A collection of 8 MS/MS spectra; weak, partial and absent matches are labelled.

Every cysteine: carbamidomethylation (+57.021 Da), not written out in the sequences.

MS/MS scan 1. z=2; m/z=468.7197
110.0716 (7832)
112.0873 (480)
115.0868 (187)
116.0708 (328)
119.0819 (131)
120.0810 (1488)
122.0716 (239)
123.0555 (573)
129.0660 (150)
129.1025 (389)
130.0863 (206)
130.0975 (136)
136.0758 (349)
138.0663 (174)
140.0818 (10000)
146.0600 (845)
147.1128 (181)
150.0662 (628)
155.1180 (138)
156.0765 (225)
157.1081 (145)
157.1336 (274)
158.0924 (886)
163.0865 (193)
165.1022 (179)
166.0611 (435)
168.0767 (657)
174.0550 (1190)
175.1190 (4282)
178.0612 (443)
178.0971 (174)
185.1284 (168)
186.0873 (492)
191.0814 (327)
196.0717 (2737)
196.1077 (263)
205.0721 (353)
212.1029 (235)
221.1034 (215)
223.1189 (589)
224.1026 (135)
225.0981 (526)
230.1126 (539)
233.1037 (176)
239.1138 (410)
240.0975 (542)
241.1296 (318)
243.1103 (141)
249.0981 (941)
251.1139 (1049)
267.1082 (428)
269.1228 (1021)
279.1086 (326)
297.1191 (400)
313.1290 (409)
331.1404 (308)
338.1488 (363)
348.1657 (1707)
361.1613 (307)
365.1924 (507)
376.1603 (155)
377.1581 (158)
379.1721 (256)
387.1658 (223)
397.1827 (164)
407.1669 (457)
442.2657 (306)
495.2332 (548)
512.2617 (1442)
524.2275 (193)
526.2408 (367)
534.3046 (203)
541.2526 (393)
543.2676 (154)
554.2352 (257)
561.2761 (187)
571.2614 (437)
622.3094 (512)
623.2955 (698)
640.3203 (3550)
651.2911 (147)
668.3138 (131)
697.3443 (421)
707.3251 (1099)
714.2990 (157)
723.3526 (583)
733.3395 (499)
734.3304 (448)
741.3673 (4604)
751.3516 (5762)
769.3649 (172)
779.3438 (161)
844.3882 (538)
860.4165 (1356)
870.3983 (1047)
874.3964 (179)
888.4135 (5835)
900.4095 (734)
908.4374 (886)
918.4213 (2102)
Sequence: not identified

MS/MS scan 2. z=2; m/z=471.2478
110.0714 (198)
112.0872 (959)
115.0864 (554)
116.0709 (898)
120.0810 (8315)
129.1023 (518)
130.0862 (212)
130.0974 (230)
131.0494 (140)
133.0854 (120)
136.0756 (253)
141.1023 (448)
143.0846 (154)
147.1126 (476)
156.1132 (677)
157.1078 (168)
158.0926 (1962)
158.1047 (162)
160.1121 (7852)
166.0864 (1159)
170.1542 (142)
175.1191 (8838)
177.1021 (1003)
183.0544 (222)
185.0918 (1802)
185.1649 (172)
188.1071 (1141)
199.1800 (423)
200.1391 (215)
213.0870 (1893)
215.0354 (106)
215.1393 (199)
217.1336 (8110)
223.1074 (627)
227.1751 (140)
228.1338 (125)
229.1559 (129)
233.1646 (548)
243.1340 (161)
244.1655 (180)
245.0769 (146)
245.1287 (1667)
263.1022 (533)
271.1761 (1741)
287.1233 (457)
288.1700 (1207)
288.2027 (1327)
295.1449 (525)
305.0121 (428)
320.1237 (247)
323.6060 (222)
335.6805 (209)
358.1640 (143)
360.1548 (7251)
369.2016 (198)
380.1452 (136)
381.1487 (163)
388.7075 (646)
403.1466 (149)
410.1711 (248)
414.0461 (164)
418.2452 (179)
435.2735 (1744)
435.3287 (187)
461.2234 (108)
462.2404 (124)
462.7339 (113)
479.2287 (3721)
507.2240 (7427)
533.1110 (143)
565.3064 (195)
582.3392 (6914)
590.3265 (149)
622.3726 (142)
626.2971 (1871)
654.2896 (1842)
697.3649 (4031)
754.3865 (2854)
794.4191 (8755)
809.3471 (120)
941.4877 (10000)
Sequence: unknown

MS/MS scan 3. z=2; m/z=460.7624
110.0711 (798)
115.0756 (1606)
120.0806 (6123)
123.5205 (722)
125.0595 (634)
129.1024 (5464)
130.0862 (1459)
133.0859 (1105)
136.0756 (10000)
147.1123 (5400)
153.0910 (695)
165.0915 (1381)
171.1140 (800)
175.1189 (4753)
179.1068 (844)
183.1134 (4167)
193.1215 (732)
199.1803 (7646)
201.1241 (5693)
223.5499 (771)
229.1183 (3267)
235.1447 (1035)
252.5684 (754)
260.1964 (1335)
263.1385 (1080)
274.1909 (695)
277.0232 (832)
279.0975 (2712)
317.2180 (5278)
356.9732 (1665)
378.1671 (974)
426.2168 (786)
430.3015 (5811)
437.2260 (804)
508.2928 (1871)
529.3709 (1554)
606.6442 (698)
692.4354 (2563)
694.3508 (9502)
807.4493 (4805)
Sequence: none found

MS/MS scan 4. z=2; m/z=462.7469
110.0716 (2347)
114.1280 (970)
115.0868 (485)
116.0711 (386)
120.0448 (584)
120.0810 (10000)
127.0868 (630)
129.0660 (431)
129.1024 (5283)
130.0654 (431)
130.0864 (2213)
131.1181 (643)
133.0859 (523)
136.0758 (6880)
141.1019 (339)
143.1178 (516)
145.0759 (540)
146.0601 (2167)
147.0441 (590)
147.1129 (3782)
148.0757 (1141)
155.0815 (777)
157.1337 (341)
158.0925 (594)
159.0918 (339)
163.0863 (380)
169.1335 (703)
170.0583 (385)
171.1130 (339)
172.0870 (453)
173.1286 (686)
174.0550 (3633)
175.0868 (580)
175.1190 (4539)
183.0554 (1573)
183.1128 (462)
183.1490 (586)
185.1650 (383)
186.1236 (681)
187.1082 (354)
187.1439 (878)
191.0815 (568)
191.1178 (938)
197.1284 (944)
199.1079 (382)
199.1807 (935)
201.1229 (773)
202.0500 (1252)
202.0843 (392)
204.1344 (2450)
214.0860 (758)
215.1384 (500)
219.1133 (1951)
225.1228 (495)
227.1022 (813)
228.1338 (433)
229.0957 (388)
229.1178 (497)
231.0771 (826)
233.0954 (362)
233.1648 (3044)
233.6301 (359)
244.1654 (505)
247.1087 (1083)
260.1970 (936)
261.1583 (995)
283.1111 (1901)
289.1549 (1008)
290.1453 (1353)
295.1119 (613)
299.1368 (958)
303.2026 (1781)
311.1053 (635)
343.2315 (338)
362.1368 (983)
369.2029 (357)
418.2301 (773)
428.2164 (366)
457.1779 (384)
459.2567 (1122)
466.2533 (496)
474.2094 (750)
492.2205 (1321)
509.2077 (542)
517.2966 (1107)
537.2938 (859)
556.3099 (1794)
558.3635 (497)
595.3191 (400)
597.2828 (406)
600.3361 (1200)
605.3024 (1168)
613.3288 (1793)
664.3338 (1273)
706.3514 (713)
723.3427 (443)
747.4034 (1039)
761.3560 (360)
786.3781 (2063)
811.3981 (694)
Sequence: LFM(ox)VDVGK [0.99]
Precursor error: +0.7 ppm | Backbone bonds with an ion: 7 of 7 | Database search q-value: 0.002
Annotated peaks:
- immonium F, 120.0810
- y1-H2O+, 129.1024
- y1-NH3+, 130.0864
- y1+, 147.1129
- y2-H2O+, 186.1236
- y2-NH3+, 187.1082
- y2+, 204.1344
- a2+, 233.1648
- b2+, 261.1583
- y3+, 303.2026
- int. M(ox)VD, 362.1368
- y4+, 418.2301
- int. FM(ox)VD, 509.2077
- y5+, 517.2966
- y6-CH4SO+, 600.3361
- y6+, 664.3338
- y7-CH4SO+, 747.4034
- y7+, 811.3981

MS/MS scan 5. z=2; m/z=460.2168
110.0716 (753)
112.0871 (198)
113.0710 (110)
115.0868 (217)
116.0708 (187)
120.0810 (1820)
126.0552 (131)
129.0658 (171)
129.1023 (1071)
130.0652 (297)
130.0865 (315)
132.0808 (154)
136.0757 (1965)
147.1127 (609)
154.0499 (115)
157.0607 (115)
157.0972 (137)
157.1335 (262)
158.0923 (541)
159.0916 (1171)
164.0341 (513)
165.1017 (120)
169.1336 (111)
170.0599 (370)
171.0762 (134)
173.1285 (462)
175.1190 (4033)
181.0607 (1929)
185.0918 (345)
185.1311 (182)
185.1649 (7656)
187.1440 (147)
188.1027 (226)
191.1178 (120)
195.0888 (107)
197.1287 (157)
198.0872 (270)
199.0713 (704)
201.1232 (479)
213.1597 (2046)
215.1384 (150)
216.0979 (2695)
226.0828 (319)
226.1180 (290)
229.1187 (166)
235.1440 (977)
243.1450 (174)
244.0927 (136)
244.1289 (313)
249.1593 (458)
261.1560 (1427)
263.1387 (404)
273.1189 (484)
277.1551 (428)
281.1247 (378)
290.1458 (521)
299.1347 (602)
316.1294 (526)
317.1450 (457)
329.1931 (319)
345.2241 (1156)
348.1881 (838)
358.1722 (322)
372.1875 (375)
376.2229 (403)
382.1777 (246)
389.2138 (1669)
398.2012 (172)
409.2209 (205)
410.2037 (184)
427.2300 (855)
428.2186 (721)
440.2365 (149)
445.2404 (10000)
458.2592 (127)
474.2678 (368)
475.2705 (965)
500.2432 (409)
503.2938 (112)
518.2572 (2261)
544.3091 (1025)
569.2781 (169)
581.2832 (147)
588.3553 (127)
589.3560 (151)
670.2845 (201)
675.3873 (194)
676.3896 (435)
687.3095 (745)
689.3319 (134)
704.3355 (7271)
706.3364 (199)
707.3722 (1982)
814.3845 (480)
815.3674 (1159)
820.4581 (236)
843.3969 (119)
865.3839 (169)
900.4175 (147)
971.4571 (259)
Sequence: SQWEVDR [0.90]
Precursor error: -0.5 ppm | Backbone bonds with an ion: 5 of 6 | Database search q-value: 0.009
Annotated peaks:
- immonium R-NH3, 112.0871
- y1-NH3+, 158.0923
- immonium W, 159.0916
- y1+, 175.1190
- a2+, 188.1027
- b2-H2O+, 198.0872
- b2-NH3+, 199.0713
- b2+, 216.0979
- y2-NH3+, 273.1189
- y2+, 290.1458
- y3-NH3+, 372.1875
- y3+, 389.2138
- y4-H2O+, 500.2432
- y4+, 518.2572
- y5-NH3+, 687.3095
- y5+, 704.3355
- y6-H2O+, 814.3845
- y6-NH3+, 815.3674

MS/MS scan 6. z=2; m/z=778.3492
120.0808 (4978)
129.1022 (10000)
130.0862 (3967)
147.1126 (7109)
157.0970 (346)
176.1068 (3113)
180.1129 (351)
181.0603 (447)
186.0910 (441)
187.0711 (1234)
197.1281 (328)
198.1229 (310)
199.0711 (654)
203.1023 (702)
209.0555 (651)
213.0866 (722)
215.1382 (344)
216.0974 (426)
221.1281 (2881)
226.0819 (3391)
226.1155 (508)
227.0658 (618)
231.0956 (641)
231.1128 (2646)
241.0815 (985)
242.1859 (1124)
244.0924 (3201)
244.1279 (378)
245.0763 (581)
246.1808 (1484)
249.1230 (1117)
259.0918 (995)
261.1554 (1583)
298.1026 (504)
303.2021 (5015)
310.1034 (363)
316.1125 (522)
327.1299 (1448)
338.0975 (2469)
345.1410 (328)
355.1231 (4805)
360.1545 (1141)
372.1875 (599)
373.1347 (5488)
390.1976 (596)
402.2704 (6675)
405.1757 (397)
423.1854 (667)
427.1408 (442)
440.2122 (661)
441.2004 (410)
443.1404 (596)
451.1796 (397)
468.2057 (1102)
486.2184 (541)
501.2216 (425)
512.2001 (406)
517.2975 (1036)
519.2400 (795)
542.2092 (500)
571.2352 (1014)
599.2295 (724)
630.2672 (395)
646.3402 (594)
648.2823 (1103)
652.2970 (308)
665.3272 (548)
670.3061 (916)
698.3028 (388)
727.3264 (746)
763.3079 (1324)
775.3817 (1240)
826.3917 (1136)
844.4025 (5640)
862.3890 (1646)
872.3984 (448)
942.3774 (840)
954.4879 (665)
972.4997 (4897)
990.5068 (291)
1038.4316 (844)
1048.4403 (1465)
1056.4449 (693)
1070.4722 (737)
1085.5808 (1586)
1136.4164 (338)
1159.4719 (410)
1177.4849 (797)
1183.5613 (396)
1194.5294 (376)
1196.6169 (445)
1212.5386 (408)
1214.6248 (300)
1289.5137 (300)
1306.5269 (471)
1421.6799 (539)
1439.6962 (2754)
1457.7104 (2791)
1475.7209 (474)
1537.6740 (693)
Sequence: no peptide assigned

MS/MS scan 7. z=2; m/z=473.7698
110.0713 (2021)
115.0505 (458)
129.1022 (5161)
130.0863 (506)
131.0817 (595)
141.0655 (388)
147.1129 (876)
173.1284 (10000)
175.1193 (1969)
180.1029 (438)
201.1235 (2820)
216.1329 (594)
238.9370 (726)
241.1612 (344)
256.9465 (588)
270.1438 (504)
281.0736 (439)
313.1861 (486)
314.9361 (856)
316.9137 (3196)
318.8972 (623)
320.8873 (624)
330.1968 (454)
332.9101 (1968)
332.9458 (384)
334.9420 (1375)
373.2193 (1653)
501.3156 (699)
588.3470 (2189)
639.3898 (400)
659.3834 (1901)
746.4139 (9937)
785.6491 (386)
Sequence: SLSASKPTR [0.98]
Precursor error: +0.7 ppm | Backbone bonds with an ion: 6 of 8 | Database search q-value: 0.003 | Species: Spodoptera frugiperda
Annotated peaks:
- a2+, 173.1284
- y1+, 175.1193
- b2+, 201.1235
- int. SK, 216.1329
- b3-H2O+, 270.1438
- int. SKP, 313.1861
- y6++, 330.1968
- y3+, 373.2193
- y4+, 501.3156
- y5+, 588.3470
- y6+, 659.3834
- y7+, 746.4139

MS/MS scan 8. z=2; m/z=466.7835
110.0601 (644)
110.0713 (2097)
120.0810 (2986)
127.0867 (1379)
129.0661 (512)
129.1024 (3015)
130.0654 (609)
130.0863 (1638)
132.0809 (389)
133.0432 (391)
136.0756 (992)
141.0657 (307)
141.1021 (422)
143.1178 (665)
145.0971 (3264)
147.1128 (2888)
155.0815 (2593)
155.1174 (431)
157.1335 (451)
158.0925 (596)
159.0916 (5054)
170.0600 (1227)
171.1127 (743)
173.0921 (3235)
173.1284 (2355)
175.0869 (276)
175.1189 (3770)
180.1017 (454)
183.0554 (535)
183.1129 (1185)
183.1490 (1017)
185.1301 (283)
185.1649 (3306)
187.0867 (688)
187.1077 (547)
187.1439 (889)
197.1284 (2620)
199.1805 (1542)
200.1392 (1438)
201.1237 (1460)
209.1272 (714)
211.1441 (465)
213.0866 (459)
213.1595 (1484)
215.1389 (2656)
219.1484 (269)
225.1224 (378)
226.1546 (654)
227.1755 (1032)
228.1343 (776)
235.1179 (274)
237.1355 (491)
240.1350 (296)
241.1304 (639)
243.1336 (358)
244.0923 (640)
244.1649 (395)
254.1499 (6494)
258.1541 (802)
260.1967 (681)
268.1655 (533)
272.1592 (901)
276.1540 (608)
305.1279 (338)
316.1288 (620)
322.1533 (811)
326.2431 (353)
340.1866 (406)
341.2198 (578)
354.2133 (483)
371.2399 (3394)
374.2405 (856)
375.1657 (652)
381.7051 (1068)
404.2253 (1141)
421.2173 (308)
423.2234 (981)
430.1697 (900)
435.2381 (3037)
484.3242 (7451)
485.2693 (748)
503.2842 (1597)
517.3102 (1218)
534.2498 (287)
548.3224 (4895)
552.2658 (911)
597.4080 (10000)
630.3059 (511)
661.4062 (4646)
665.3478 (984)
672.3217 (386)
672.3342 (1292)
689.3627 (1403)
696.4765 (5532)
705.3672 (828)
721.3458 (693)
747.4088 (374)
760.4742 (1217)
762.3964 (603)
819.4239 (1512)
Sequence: ATVLLLM(ox)R [0.95]
Precursor error: -0.0 ppm | Backbone bonds with an ion: 6 of 7 | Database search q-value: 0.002
Annotated peaks:
- a2+, 145.0971
- b2-H2O+, 155.0815
- y1-NH3+, 158.0925
- b2+, 173.0921
- y1+, 175.1189
- a3+, 244.1649
- b3-H2O+, 254.1499
- y2-CH4SO+, 258.1541
- b3+, 272.1592
- y2-NH3+, 305.1279
- y2+, 322.1533
- int. VLL, 326.2431
- y3-CH4SO+, 371.2399
- y3+, 435.2381
- y4-CH4SO+, 484.3242
- y4+, 548.3224
- y5-CH4SO+, 597.4080
- y5+, 661.4062
- y6-CH4SO+, 696.4765
- y6+, 760.4742

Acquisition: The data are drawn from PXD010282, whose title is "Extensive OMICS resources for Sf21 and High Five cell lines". Organisms in this study: Spodoptera frugiperda and Trichoplusia ni. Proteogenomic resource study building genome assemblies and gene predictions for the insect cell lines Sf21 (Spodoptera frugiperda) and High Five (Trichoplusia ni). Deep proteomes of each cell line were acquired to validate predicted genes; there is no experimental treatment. Enzyme: trypsin. These are deconvoluted peaks, so an ion of higher charge, the precursor included, can appear at its 1+ m/z.